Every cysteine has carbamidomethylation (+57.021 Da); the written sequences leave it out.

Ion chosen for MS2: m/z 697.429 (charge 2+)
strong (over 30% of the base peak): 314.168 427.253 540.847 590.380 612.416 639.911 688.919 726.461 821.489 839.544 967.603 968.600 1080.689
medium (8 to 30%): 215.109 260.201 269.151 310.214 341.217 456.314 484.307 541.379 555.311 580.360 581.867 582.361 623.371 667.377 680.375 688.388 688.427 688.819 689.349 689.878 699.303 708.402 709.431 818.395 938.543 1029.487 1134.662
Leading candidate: DVVLQLNRPVIK
How sure: secure, 99%
Share of listed intensity explained: 75%; Stretches of unproven order: P9-V10, I11-K12
Fragment assignments:
260.20	y(2)+
456.31	y(4)+
612.42	y(5)+
726.46	y(6)+
839.54	y(7)+
967.60	y(8)+
484.31	y(8)++
1080.69	y(9)+
540.85	y(9)++
590.38	y(10)++
639.91	y(11)++
314.17	b(3)+
427.25	b(4)+
555.31	b(5)+
938.54	b(8)+
1134.66	b(10)+
709.43	y(6)-NH3+
581.87	y(10)-NH3++
688.43	p-H2O++
688.92	p-NH3++
310.21	internal PVI
341.22	internal VLQ
968.60	y(8)+ 13C

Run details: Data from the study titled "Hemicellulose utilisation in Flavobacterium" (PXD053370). Sample origin: Flavobacterium sp. F52. Sample conditions: strain: DSM2064 (UW101); material: whole cells; medium: minimal A medium with xyloglucan. The proteins underwent trypsin digestion. Acquisition was done on Orbitrap Fusion.